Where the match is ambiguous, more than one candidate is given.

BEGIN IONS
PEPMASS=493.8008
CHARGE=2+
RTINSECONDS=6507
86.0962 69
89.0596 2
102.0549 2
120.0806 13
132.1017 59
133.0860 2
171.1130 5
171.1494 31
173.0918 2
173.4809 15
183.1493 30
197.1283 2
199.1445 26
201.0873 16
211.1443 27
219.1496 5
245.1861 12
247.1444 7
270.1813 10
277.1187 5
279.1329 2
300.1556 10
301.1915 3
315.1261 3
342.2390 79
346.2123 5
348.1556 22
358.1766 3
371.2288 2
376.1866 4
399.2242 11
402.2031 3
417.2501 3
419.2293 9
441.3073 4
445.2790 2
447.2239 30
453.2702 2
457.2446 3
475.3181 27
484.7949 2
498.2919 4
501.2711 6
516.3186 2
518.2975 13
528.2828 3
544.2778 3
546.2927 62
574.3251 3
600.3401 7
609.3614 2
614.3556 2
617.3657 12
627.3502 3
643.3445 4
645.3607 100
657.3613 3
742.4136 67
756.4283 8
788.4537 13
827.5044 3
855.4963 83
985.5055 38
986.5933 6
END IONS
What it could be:
  VVAEFVPLI | high, 99%
Mods: none; Bonds covered: 7 of 8; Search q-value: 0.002; Protein match: Transformation/transcription domain-associated protein (TRRAP, Q9Y4A5); Position in protein: 246-254; Order not fixed by the main ion series: none
Marked peaks: Imm-L/I (86.0962), Imm-E (102.0549), Imm-F (120.0806), y1 (132.1017), internal-VA (171.1130), a2 (171.1494), internal-AE-CO (173.0918), internal-PL-CO (183.1493), internal-VP (197.1283), b2 (199.1445), internal-AE (201.0873), internal-PL (211.1443), internal-FV-CO (219.1496), y2 (245.1861), internal-FV (247.1444), b3 (270.1813), internal-EF (277.1187), internal-VAE (300.1556), y3 (342.2390), internal-AEF (348.1556), internal-EFV-H2O (358.1766), a4 (371.2288), internal-EFV (376.1866), b4 (399.2242), y4 (441.3073), internal-VAEF (447.2239), prec-H2O^2+ (484.7949), a5 (518.2975), b5-H2O (528.2828), b5 (546.2927), a6 (617.3657), b6-H2O (627.3502), b6 (645.3607), b7 (742.4136), y7 (788.4537), a8 (827.5044), b8 (855.4963), prec (986.5933)

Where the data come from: Sample: Homo sapiens. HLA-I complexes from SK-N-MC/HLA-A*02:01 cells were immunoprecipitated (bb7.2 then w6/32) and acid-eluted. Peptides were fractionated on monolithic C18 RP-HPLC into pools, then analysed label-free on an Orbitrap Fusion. These peptides were analyzed without prior protease digestion. Recorded on Orbitrap Fusion.